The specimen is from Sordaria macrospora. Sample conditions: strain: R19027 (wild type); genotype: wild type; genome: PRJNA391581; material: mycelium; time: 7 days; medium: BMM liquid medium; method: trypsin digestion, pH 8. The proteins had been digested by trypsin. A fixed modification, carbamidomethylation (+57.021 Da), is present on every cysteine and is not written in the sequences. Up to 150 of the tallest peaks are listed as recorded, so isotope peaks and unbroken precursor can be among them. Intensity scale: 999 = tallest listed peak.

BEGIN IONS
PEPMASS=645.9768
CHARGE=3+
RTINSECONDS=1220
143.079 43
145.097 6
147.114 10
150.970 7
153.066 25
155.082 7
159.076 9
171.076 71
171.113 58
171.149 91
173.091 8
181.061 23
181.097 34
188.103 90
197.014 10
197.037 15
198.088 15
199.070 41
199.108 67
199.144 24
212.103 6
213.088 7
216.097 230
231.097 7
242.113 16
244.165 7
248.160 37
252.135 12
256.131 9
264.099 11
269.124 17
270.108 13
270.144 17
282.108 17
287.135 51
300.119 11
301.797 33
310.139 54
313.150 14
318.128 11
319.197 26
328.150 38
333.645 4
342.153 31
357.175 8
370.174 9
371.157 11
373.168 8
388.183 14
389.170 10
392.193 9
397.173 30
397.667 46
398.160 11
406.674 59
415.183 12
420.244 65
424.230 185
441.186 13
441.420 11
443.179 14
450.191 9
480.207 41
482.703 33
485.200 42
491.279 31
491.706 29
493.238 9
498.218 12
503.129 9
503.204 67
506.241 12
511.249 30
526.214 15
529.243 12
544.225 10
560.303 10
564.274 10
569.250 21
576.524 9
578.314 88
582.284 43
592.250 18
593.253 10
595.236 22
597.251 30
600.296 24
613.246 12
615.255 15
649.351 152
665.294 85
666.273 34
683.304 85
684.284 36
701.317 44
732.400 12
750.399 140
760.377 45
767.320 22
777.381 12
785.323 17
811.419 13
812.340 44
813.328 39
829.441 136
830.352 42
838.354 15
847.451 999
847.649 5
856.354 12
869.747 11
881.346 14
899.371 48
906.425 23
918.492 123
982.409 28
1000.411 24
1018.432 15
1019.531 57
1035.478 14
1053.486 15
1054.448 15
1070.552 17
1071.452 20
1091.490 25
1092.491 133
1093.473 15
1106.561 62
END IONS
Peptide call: NTATDPTESTAPTASATATK - 0.99
Molecular formula: C78H130N22O35
Residues the ladder does not order: N1-T2, P6-E8
Fragment ions: 147.114 is y1 | 248.160 is y2 | 319.197 is y3 | 420.244 is y4 | 491.279 is y5 | 578.314 is y6 | 649.351 is y7 | 750.399 is y8 | 847.451 is y9 | 424.230 is y9 2+ | 918.492 is y10 | 1019.531 is y11 | 1106.561 is y12 | 216.097 is b2 | 287.135 is b3 | 388.183 is b4 | 503.204 is b5 | 830.352 is b8 | 1018.432 is b10 | 560.303 is y6-H2O | 829.441 is y9-H2O | 198.088 is b2-H2O | 199.070 is b2-NH3 | 269.124 is b3-H2O | 270.108 is b3-NH3 | 370.174 is b4-H2O | 371.157 is b4-NH3 | 485.200 is b5-H2O | 683.304 is b7-H2O | 684.284 is b7-NH3 | 812.340 is b8-H2O | 813.328 is b8-NH3 | 899.371 is b9-H2O | 1071.452 is b11-H2O | 188.103 is a2 | 145.097 is int. TA-CO | 155.082 is int. TA-H2O | 159.076 is int. AS | 171.113 is int. PT-CO | 173.091 is int. TA | 181.097 is int. PT-H2O | 199.108 is int. PT | 213.088 is int. DP | 231.097 is int. TE | 252.135 is int. TAP-H2O | 270.144 is int. TAP | 300.119 is int. TES-H2O | 310.139 is int. PTE-H2O | 318.128 is int. TES | 328.150 is int. PTE | 357.175 is int. STAP | 389.170 is int. TATD | 415.183 is int. TDPT | 443.179 is int. DPTE